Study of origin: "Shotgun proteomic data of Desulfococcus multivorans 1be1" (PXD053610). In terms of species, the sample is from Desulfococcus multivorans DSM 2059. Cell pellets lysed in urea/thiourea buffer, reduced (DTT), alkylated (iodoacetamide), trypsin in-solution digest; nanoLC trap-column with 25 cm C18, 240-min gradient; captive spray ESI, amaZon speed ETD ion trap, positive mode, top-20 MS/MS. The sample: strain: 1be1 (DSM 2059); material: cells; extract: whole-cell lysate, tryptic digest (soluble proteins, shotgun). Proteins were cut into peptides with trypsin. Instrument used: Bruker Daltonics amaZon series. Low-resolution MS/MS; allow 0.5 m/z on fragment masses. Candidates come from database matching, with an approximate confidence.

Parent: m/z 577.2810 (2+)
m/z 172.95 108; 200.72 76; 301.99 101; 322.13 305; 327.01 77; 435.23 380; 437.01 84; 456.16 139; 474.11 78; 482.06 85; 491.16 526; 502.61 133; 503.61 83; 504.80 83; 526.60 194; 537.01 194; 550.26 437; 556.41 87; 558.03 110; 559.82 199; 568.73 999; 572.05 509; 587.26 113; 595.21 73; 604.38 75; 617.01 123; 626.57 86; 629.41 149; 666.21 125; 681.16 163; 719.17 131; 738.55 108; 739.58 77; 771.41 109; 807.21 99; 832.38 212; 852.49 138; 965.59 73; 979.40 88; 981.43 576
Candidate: TAENGMDIFR
Assignment confidence: 99%
Also possible: none found
PTMs: none; Theoretical neutral mass: 1152.5234 Da; Error: +20.9 ppm; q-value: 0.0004; Observed mass: 1152.547 Da; Order taken from the database: none
What each peak is:
* 172.95 = b2
* 301.99 = b3
* 322.13 = y2
* 435.23 = y3
* 456.16 = b5-NH3
* 491.16 = y8++
* 526.60 = y9++
* 550.26 = y4
* 587.26 = b6-NH3
* 604.38 = b6
* 681.16 = y5
* 719.17 = b7
* 738.55 = y6
* 832.38 = b8
* 852.49 = y7
* 979.40 = b9
* 981.43 = y8